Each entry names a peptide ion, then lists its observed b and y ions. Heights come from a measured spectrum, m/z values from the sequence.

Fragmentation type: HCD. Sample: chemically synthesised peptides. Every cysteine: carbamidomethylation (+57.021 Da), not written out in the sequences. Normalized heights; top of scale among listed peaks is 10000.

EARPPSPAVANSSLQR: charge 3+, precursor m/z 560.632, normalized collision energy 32
175.119: 1899 "y(1)"
201.087: 2500 "b(2)"
303.178: 700 "y(2)"
352.688: 400 "y(6)++"
357.188: 500 "b(3)"
368.193: 1600 "b(7)++"
403.711: 2300 "b(8)++"
416.262: 900 "y(3)"
453.246: 1801 "b(9)++"
488.764: 400 "b(10)++"
503.294: 2600 "y(4)"
521.786: 900 "y(10)++"
590.326: 4600 "y(5)"
638.326: 3201 "b(6)"
704.369: 8198 "y(6)"
775.406: 10000 "y(7)"
806.416: 9502 "b(8)"
874.474: 3899 "y(8)"
905.484: 2700 "b(9)"
945.511: 1200 "y(9)"
976.521: 900 "b(10)"
1042.564: 300 "y(10)"

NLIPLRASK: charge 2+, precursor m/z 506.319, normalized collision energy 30
147.113: 100 "y(1)"
228.134: 4099 "b(2)"
336.214: 900 "y(6)++"
341.218: 2000 "b(3)"
392.756: 700 "y(7)++"
671.420: 10000 "y(6)"
784.504: 2100 "y(7)"

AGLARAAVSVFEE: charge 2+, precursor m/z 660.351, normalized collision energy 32
129.066: 200 "b(2)"
148.060: 1700 "y(1)"
242.150: 200 "b(3)"
306.185: 100 "b(7)++"
313.187: 100 "b(4)"
399.235: 500 "b(9)++"
424.171: 1600 "y(3)"
448.769: 200 "b(10)++"
469.288: 400 "b(5)"
540.325: 200 "b(6)"
611.362: 700 "b(7)"
710.431: 2500 "b(8)"
797.463: 3601 "b(9)"
896.531: 10000 "b(10)"
1043.600: 4600 "b(11)"
1172.642: 1200 "b(12)"

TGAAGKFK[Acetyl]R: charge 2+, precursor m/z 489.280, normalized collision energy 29
159.076: 4900 "b(2)"
175.119: 2100 "y(1)"
230.114: 7900 "b(3)"
301.151: 1899 "b(4)"
339.208: 2100 "y(5)++"
345.224: 1100 "y(2)"
374.727: 6699 "y(6)++"
410.245: 6099 "y(7)++"
438.756: 7500 "y(8)++"
486.267: 500 "b(6)"
492.293: 4800 "y(3)"
620.388: 2100 "y(4)"
677.409: 10000 "y(5)"
748.446: 5498 "y(6)"
803.441: 400 "b(8)"
819.484: 2200 "y(7)"
876.505: 600 "y(8)"